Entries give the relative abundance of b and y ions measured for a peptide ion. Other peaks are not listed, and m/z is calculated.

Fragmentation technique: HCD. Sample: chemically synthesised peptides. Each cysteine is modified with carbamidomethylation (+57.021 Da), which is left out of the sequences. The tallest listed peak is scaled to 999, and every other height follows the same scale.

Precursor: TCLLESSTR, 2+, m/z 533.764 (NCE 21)
175.119|15 "y1", 262.086|775 "b2", 276.167|20 "y2", 363.199|60 "y3", 375.170|462 "b3",
403.224|14 "y7++", 450.231|250 "y4", 483.240|141 "y8++", 488.254|179 "b4", 579.273|540 "y5",
617.296|73 "b5", 692.357|650 "y6", 704.328|19 "b6", 791.360|5 "b7", 805.441|999 "y7",
965.472|14 "y8"

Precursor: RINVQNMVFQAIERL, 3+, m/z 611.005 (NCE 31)
132.102|45 "y1", 242.156|11 "b4++", 288.203|92 "y2", 306.185|91 "b5++", 363.206|339 "b6++",
365.216|12 "y6++", 384.235|85 "b3", 417.246|160 "y3", 428.727|226 "b7++", 438.751|62 "y7++",
478.261|64 "b8++", 483.304|122 "b4", 488.285|26 "y8++", 530.330|303 "y4", 551.795|23 "b9++",
601.367|572 "y5", 611.362|802 "b5", 651.343|59 "b11++", 725.405|795 "b6", 729.425|437 "y6",
850.457|21 "b14++", 856.446|593 "b7", 876.494|999 "y7", 955.514|404 "b8", 975.562|236 "y8",
1102.583|89 "b9", 1106.603|35 "y9", 1220.646|34 "y10"

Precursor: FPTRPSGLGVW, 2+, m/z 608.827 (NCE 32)
205.097|999 "y1", 245.128|38 "b2", 304.166|130 "y2", 346.176|10 "b3", 361.187|13 "y3",
372.195|5 "b7++", 428.737|42 "b8++", 457.248|235 "b9++", 474.271|13 "y4", 502.277|115 "b4",
506.782|94 "b10++", 535.293|63 "y10++", 599.330|7 "b5", 686.362|25 "b6", 715.377|42 "y7",
743.383|60 "b7", 856.468|169 "b8", 871.478|39 "y8", 913.489|971 "b9", 972.526|158 "y9",
1012.557|805 "b10", 1069.579|121 "y10"

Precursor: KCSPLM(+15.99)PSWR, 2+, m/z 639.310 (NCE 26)
175.119|142 "y1", 289.133|425 "b2", 376.165|269 "b3", 451.731|187 "y7++", 495.247|79 "y8++",
545.283|599 "y4", 575.263|333 "y9++", 586.302|82 "b5", 692.318|141 "y5", 733.337|161 "b6",
805.403|33 "y6", 902.455|767 "y7", 989.487|999 "y8", 1103.501|32 "b9", 1149.518|827 "y9"